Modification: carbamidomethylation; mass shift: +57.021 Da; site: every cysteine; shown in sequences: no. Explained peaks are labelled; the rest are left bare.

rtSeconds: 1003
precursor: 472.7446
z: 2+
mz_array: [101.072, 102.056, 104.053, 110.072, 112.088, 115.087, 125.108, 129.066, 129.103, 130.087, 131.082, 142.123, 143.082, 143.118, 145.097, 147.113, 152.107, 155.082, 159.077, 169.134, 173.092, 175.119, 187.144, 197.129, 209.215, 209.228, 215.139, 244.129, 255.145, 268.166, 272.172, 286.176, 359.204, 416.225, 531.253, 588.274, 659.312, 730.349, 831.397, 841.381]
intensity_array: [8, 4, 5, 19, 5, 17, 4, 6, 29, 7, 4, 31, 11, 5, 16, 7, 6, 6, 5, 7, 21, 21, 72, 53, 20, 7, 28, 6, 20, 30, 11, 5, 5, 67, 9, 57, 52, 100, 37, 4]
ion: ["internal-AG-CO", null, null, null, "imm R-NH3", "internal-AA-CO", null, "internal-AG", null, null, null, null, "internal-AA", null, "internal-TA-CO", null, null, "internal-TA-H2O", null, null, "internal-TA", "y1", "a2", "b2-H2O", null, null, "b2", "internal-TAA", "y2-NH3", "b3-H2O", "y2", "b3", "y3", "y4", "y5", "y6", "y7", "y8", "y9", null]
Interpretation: ITAAGDGSPR
Match probability: 99%
Other candidates: none close
Calculated monoisotopic mass: 943.4723 Da
Error: +2.5 ppm
Matched intensity: 80%
Bonds covered: 9 of 9
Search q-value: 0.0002
Measured neutral mass: 943.475 Da
Residues whose order the peaks leave open: none

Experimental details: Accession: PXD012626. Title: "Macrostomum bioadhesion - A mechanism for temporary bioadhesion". Organism: Macrostomum lignano. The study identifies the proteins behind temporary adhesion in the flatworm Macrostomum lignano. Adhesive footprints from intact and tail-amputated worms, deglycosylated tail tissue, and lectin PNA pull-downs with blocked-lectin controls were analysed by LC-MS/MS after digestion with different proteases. The sample: strain: DV1; material: tail tissue; extract: deglycosylated. Protease for the digest: trypsin. Spectra from Q Exactive, fragmentation method HCD.